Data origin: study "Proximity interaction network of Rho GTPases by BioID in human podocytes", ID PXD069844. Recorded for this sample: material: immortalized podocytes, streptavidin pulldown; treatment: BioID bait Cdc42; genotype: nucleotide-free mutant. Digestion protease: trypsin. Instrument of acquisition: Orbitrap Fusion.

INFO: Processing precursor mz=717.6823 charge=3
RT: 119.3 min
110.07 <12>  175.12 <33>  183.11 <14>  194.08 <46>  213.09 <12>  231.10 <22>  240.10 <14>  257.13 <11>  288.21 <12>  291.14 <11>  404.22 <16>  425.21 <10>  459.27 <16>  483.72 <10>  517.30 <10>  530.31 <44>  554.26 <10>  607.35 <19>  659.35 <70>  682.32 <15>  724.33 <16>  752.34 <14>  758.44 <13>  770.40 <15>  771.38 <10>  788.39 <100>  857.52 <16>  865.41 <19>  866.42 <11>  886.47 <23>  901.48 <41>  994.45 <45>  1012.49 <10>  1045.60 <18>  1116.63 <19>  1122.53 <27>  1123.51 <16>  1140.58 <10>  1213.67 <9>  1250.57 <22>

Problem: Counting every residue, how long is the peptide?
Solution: Residue count: 19.

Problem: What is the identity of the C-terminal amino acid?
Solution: Arginine, symbol R.

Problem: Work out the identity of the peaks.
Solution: y1 (175.12); y4 (459.27); y5 (530.31); y6 (659.35); y7 (788.39); y8 (901.48); b7 (752.34); b8 (865.41); b9 (994.45); b10 (1122.53); b11 (1250.57); y7-H2O (770.40); y7-NH3 (771.38); y10-NH3 (1140.58); b2-NH3 (194.08); a2 (183.11); a7 (724.33); TE-H2O internal (213.09); TE internal (231.10); QQ internal (257.13); SSHL internal (425.21); immonium H (110.07)

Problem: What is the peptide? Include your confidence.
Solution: {"(-17.03)-QVTESSHLEQQLEEANAVR": "99%"}

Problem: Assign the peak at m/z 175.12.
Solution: The ion y1 accounts for m/z 175.12: the last residue (R), charge 1+.

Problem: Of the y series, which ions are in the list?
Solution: y1, y4, y5, y6, y7 and y8.

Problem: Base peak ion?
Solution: The signal at m/z 788.39 is annotated y7: the last 7 residues (EEANAVR), charge 1+.

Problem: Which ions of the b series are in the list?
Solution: b7, b8, b9, b10 and b11.